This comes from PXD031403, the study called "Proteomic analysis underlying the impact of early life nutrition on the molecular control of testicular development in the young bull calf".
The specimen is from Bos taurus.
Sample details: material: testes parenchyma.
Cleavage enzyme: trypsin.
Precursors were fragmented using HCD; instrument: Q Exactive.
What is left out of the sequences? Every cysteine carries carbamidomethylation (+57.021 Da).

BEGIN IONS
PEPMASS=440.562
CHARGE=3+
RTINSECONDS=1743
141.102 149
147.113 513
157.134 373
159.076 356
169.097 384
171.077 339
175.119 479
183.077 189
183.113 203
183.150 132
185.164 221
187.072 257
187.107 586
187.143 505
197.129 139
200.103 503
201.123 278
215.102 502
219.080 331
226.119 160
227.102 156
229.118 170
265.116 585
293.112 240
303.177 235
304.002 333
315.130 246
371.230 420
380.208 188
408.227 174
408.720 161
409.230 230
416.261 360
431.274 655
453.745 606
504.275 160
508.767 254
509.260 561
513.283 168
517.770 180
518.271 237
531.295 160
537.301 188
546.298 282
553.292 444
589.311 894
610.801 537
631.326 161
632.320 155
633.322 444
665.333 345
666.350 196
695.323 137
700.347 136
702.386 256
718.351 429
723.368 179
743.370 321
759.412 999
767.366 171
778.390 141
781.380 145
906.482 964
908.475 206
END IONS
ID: VDAQFGGVDQRK
Posterior probability: 99%
Modifications: none; Calculated monoisotopic mass: 1318.6630 Da; Share of listed intensity explained: 37%; Cleavages seen: 9 of 11; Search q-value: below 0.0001; Observed mass: 1318.664 Da
Peak annotations: 147.113 y1; 431.274 y3; 546.298 y4; 702.386 y6; 759.412 y7; 380.208 y7++; 906.482 y8; 453.745 y8++; 517.770 y9++; 553.292 y10++; 610.801 y11++; 215.102 b2; 508.767 y9-H2O++; 509.260 y9-NH3++; 187.107 a2; 315.130 internal-DAQ